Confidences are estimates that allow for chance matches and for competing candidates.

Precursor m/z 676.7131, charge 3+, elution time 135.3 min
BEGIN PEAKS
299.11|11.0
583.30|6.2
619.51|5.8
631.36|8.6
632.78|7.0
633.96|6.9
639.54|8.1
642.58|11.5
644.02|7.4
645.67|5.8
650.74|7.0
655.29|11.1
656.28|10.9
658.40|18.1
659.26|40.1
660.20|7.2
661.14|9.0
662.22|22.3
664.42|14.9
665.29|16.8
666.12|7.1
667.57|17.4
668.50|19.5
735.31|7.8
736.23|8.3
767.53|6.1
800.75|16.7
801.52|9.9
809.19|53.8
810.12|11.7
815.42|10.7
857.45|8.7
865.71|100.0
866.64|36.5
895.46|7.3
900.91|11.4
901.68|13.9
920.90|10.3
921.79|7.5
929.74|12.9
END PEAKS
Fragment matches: b2+ (299.11), y5+ (583.30), b10++ (631.36), y12++ (662.22), y13++ (735.31), y7+ (767.53), y14++ (809.19), y15++ (865.71), y8+ (895.46), y16++ (929.74)
Proposed peptides: {"(+57.02)-LQIFFTNVIQALGEHLK": "80%"}

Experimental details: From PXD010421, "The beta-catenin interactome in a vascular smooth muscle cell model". The material is from Rattus norvegicus. Sample details: strain: A10 (ATCC CRL-1476); material: aortic vascular smooth muscle cells; medium: high glucose DMEM with 10% fetal bovine serum; treatment: rabbit serum control pull-down; extract: immunoprecipitate eluate. The protease used was trypsin. Data were collected with CID fragmentation on LTQ Orbitrap Elite. Expect fragment mass errors of up to 0.5 m/z.